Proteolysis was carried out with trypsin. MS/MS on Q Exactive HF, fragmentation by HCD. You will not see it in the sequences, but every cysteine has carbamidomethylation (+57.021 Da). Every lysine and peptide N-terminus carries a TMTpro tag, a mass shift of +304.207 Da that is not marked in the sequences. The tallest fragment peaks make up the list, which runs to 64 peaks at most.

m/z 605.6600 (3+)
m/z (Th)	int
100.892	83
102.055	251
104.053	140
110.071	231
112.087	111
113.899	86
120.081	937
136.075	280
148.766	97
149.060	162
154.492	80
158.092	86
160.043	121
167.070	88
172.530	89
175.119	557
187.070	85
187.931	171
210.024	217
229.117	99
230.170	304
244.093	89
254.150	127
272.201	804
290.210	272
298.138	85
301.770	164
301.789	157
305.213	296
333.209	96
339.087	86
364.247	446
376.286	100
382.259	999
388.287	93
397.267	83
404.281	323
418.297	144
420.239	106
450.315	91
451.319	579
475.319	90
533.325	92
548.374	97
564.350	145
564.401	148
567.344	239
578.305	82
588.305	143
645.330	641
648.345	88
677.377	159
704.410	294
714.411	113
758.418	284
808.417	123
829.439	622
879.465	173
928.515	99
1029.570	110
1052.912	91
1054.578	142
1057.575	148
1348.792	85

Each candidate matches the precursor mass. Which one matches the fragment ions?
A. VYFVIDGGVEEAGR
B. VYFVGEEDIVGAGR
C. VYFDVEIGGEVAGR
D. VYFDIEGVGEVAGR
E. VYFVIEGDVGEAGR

Choice C, VYFDVEIGGEVAGR.

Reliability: 99%
Assigned peaks:
| m/z | ion |
|---|---|
| 175.119 | y_1 |
| 588.305 | y_6 |
| 645.330 | y_7 |
| 758.418 | y_8 |
| 404.281 | b_1 |
| 567.344 | b_2 |
| 714.411 | b_3 |
| 829.439 | b_4 |
| 928.515 | b_5 |
| 158.092 | y_1-NH3 |
| 376.286 | a_1 |
| 244.093 | internal-GGE |
| 102.055 | E immonium |
| 112.087 | R-NH3 immonium |
| 120.081 | F immonium |
| 136.075 | Y immonium |
| 305.213 | whole tag |